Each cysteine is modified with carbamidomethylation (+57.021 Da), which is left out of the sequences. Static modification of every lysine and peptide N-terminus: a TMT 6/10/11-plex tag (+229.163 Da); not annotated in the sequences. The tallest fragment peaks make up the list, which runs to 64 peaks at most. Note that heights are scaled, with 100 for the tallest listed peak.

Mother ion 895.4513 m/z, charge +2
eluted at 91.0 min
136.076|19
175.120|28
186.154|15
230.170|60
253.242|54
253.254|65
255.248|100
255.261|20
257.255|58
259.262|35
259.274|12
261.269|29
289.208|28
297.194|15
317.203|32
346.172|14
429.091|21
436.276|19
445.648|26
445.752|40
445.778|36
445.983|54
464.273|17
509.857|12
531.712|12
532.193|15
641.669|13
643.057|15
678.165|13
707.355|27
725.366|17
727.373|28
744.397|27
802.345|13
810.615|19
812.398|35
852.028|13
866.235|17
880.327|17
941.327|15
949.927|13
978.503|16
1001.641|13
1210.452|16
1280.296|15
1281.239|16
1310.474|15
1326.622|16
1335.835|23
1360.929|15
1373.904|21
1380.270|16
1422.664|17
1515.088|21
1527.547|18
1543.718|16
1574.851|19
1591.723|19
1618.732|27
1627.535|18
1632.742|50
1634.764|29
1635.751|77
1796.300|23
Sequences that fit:
  SFSSSSYAGPGGITSR [probable, 90%]
Modifications: only the fixed ones; Calculated mass: 1788.8845 Da; Explained intensity: 23%; Bond coverage: 6 of 15; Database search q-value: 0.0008; Protein match: Keratin 8 (A0A3Q2DAH1); Location: 18-33; Taxon: Cyprinodon variegatus; Measured neutral mass: 1788.888 Da
Assignments: 230.170 (tag ion), 812.398 (b6), 317.203 (b1), 175.120 (y1), 727.373 (y8-NH3), 289.208 (a1), 744.397 (y8), 707.355 (b5-H2O), 436.276 (a2), 136.076 (imm(Y)), 725.366 (b5), 464.273 (b2), 978.503 (y10), 1326.622 (y14), 346.172 (y3-NH3)

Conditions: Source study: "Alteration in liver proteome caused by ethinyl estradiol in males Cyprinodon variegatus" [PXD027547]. Species sampled: Cyprinodon variegatus. The sample: run type: fraction series; material: liver; sex: male; TMT mix: 5 ethinyl estradiol 100 ng/L pools and 5 solvent control (DMSO) pools; time: 7 days exposure. Digested with trypsin. Instrument of acquisition: LTQ Orbitrap Elite.